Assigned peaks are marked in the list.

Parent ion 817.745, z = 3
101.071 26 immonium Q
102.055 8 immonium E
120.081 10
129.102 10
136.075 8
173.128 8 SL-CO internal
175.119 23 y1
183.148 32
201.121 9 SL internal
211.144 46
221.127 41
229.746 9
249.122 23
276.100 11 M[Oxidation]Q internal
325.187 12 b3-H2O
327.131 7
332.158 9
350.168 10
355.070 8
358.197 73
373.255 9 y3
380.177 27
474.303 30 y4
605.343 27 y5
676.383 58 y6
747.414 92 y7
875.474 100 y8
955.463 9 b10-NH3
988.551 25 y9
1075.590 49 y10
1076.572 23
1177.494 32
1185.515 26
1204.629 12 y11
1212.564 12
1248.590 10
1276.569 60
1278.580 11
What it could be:
1. LTQTGSLGDVM[Oxidation]QESIQAAMTVVR (probable)
Calculated mass: 2450.2145 Da | Explained intensity: 51% | Bond coverage: 10 of 22 | Protein: Lon protease (lon, Q9KQS8) | Residues: 623-645 | Taxon: Vibrio cholerae | Observed mass: 2450.213 Da | Order taken from the database: L1-Q12

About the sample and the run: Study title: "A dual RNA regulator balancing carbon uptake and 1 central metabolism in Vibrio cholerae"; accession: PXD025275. Derived from Vibrio cholerae O1 biovar El Tor str. N16961. Sample conditions: material: cell lysate immunoprecipitate; genotype: wild type with SPA-tagged vcdP over-expression plasmid; treatment: anti-FLAG pull-down; medium: LB; time: mid-log phase. Proteolysis: trypsin. Instrument used: Q Exactive Plus. Fragmentation used: HCD.